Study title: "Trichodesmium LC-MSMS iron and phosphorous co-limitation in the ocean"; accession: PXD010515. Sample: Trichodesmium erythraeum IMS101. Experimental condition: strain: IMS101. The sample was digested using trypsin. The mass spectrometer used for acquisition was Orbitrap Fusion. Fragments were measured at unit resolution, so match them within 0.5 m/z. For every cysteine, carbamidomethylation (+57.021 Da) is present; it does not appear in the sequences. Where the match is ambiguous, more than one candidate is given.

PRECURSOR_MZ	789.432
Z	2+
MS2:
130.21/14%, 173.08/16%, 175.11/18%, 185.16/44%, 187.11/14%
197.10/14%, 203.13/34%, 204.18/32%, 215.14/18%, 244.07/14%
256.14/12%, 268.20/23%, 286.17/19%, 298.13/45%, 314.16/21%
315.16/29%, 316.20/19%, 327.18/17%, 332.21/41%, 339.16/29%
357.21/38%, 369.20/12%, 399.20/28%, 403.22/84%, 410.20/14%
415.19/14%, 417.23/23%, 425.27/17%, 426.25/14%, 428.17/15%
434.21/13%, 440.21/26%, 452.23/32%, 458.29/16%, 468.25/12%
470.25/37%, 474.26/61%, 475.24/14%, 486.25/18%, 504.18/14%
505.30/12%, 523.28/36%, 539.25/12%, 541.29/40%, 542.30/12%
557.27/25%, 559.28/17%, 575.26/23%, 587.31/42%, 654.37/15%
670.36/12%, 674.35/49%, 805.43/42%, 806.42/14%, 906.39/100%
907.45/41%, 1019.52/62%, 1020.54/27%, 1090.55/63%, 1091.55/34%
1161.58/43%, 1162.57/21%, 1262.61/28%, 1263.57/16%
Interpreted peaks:
y3+ 332.21
y4+ 403.22
y5+ 474.26
y6+ 587.31
y7+ 674.35
y8+ 805.43
y9+ 906.39
y10+ 1019.52
y11+ 1090.55
y12+ 1161.58
y13+ 1262.61
b2+ 203.13
b3+ 316.20
b4+ 417.23
b6+ 559.28
y2-NH3+ 187.11
y3-H2O+ 314.16
y3-NH3+ 315.16
b2-H2O+ 185.16
b3-H2O+ 298.13
b4-H2O+ 399.20
b5-H2O+ 470.25
b6-H2O+ 541.29
b7-H2O+ 654.37
a2+ 175.11
y5+ isotope 475.24
b6-H2O+ isotope 542.30
y8+ isotope 806.42
y9+ isotope 907.45
y10+ isotope 1020.54
y11+ isotope 1091.55
y12+ isotope 1162.57
y13+ isotope 1263.57
First choice: TTLTAAITMSLAAQGK (near certain, 99%)
PTMs: none | Theoretical neutral mass: 1576.8494 Da | Share of listed intensity explained: 67% | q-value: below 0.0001 | Source protein: Elongation factor Tu (tuf, Q118Z2) | Location: 26-41 | Taxon: Trichodesmium erythraeum | Precursor neutral mass: 1576.849 Da | Order not shown by the fragments: Q14-K16